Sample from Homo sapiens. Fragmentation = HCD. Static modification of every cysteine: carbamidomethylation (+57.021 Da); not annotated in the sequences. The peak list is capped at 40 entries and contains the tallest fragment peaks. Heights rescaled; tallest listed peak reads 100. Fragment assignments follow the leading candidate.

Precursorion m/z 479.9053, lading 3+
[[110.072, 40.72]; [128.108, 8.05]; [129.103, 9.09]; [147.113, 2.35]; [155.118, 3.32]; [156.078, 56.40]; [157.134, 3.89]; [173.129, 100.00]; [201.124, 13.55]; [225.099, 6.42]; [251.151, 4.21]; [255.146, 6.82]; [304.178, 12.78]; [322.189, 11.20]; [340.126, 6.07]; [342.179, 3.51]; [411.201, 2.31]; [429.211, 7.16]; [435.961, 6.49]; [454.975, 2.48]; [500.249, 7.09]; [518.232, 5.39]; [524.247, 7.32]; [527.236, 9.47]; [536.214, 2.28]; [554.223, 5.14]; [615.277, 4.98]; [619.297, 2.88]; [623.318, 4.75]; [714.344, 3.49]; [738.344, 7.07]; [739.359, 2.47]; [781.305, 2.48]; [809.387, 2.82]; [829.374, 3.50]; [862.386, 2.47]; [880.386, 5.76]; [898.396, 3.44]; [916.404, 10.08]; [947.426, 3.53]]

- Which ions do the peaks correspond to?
  110.072 (imm(H)); 156.078 (y1); 173.129 (a2); 201.124 (b2); 225.099 (internal HS); 251.151 (internal IH); 255.146 (y2); 322.189 (internal AIH); 340.126 (internal HSD); 342.179 (y3); 411.201 (y4-H2O); 429.211 (y4); 500.249 (y5); 518.232 (y10-H2O(2+)); 527.236 (y10(2+)); 615.277 (y6); 619.297 (y12(2+)); 714.344 (y7); 829.374 (y8); 898.396 (y9-H2O); 916.404 (y9)

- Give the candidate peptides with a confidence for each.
  TVAIHSDVDASSVH - 99%